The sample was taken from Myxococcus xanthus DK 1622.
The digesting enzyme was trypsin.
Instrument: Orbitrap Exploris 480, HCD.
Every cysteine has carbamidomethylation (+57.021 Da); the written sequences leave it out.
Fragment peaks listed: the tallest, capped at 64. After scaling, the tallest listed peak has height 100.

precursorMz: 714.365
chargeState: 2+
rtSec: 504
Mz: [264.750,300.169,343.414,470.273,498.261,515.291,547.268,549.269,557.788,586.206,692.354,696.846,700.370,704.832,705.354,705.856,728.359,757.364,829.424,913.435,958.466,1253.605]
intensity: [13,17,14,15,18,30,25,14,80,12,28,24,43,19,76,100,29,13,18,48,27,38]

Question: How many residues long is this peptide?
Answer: The peptide is 13 residues long.

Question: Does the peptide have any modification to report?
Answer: None.

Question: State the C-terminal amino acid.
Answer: R = arginine.

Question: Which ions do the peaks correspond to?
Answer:
300.169,y3-NH3+
470.273,b4+
498.261,y5-NH3+
515.291,y5+
547.268,b10-H2O++
549.269,y10-NH3++
557.788,y10++
700.370,y7+
705.354,precursor-H2O++
705.856,precursor-NH3++
728.359,b6+
829.424,y8+
913.435,b8+
958.466,y9+
1253.605,b12+

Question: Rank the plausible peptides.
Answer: IAEREEANPTAAR (prob. 0.99)

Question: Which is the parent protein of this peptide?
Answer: NADH-quinone oxidoreductase subunit B (nuoB, Q1D8S3), residues 166 to 178.

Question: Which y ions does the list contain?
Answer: y5, y7, y8, y9 and y10.

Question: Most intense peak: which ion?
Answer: The signal at m/z 705.856 is annotated precursor-NH3++: the whole peptide after loss of ammonia.

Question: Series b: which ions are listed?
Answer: b4, b6, b8 and b12.